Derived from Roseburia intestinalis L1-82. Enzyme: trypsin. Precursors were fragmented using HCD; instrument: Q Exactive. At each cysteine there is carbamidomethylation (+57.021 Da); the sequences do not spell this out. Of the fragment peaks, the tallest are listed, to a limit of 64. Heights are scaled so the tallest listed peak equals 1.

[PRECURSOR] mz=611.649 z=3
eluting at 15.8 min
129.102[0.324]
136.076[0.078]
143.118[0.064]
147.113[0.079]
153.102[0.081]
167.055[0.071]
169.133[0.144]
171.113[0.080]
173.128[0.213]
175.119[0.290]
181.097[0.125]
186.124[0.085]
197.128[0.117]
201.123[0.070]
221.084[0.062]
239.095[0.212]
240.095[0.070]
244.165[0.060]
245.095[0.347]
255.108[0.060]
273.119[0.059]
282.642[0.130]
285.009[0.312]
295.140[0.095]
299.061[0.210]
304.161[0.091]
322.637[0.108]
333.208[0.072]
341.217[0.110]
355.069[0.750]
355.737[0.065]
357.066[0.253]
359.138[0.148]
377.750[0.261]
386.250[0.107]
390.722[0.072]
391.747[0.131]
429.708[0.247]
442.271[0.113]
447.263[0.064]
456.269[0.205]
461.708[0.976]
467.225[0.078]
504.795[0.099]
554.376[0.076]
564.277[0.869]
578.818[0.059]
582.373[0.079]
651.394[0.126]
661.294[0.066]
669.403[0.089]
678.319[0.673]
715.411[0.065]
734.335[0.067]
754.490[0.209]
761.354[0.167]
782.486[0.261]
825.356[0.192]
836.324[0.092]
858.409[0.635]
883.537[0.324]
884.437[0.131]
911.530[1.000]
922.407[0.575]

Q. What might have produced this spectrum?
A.
  TKRPVSLEPM(ox)NPYER	very high

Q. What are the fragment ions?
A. 911.530 = b8 | 461.708 = y7^2 | 564.277 = y4 | 678.319 = y5 | 858.409 = y7-CH4SO | 922.407 = y7 | 245.095 = PM(ox) internal | 883.537 = a8 | 175.119 = y1 | 782.486 = b7 | 429.708 = y7-CH4SO^2 | 173.128 = SL-CO internal | 754.490 = a7 | 456.269 = b8^2 | 825.356 = y6 | 761.354 = y6-CH4SO | 359.138 = PM(ox)N internal | 169.133 = PV-CO internal | 391.747 = b7^2 | 282.642 = y4^2 | 651.394 = b6-H2O | 197.128 = PV internal | 386.250 = b3 | 504.795 = b9^2 | 304.161 = y2 | 669.403 = b6 | 582.373 = b5 | 467.225 = y3 | 136.076 = imm(Y) | 554.376 = a5 | 201.123 = SL internal | 661.294 = y5-NH3 | 447.263 = b8-H2O^2

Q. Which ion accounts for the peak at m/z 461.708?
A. Identity of m/z 461.708: y7^2 - the last 7 residues (PMNPYER), charge 2+.

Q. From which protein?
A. RNA-binding protein KhpB (khpB, C7GCL1), residues 161 to 175.

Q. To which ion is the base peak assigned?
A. The peak at m/z 911.530 is b8: the first 8 residues (TKRPVSLE), charge 1+.